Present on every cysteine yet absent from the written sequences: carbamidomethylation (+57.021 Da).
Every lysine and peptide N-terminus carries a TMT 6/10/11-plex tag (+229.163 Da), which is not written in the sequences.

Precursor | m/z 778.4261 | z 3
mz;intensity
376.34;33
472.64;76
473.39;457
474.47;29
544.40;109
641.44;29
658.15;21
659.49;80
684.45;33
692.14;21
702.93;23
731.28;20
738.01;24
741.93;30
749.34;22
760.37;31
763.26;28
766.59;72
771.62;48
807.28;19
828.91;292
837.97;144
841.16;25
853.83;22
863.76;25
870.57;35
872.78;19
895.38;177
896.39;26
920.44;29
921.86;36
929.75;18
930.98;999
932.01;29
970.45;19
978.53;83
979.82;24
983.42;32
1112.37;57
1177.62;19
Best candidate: EVLLSVLEDCSSLDAPK
Match confidence: very strong
Chemical formula: C96[13C]8H175N21[15N]2O34S; Calculated mass: 2332.2602 Da; Matched intensity: 75%; Bonds covered: 8 of 16; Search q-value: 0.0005; Protein: BLUF domain-containing protein (tex47, A0A671WNP8); Location: 105-121; Neutral mass: 2332.256 Da; Order taken from the database: E1-L4, L7-S11, S12-L13
Labelled peaks: y1 = 376.34; y2 = 473.39; y3 = 544.40; y4 = 659.49; b4 = 684.45; b5 = 771.62; b6 = 870.57; b11 2+ = 738.01; b13 2+ = 837.97; b14 2+ = 895.38; b15 2+ = 930.98; y4-H2O = 641.44; b13-H2O 2+ = 828.91; y2 M+1 = 474.47

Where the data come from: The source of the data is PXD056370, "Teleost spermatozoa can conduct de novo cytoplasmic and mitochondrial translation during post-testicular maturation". Species: Sparus aurata. Proteolytic enzyme: trypsin. The data were collected using CID fragmentation. Expect fragment mass errors of up to 0.5 m/z.